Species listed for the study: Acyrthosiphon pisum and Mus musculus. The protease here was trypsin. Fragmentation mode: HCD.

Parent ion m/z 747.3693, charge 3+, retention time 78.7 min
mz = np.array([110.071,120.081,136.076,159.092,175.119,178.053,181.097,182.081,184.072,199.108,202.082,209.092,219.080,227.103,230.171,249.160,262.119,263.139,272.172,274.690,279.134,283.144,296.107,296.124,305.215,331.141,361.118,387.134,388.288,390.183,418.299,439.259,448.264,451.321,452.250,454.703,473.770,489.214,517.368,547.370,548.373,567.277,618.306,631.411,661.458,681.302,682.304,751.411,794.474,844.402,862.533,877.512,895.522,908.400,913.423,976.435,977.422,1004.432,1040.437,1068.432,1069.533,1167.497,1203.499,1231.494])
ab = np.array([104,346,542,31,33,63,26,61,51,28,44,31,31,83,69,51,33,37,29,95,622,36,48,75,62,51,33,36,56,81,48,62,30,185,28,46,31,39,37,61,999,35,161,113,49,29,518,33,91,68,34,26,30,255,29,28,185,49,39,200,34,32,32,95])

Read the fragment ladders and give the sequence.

Precursor: m/z 747.3693; charge: 3+; neutral mass: 2239.086 Da.

For the y series, read from the C-terminus and start from water plus a proton (19.018):
y1 451.321: +432.303 = K(+304.21)
y2 548.373: +97.052 = P
y3 661.458: +113.085 = L/I
y5 862.533: +201.075 = perhaps N + S (order unknown)
Mass difference, last y ion to MH+: 1377.56 = an open gap

b series | from N-terminus | start H+ (1.007):
b1 452.250: +451.243 = M(+15.99) with the terminal +304.21
b2 567.277: +115.027 = D
b3 682.304: +115.027 = D
b5 908.400: +226.096 = perhaps E + P (order unknown)
b6 1068.432: +160.032 = C(+57.02)
b7 1231.494: +163.062 = Y

Across the two ladders, b 1231.494 to the complement of y 862.533: 147.07 = F

What the steps support is (+304.21)-M(+15.99)DD{226.096}C(+57.02)YF{201.075}LPK(+304.21); they leave the rest open. L is written for L/I.

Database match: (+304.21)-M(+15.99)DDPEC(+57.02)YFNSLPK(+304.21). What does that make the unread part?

PE weighs 226.095, for the gap of 226.096.
NS weighs 201.075, for the gap of 201.075.
Peptide mass: 2239.079 Da (calculated).

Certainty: 99%
Labelled peaks:
y_1: 451.321
y_2: 548.373
y_2++: 274.690
y_3: 661.458
y_5: 862.533
b_1: 452.250
b_2: 567.277
b_3: 682.304
b_5: 908.400
b_6: 1068.432
b_7: 1231.494
b_3-CH4SO: 618.306
b_5-CH4SO: 844.402
b_6-CH4SO: 1004.432
b_7-CH4SO: 1167.497
a_6: 1040.437
a_7: 1203.499
internal-NS-H2O: 184.072
internal-PE-CO: 199.108
internal-NS: 202.082
internal-PE-H2O: 209.092
internal-PE: 227.103
internal-FN: 262.119
internal-PEC(+57.02): 387.134
imm(F): 120.081
imm(Y): 136.076
whole tag: 305.215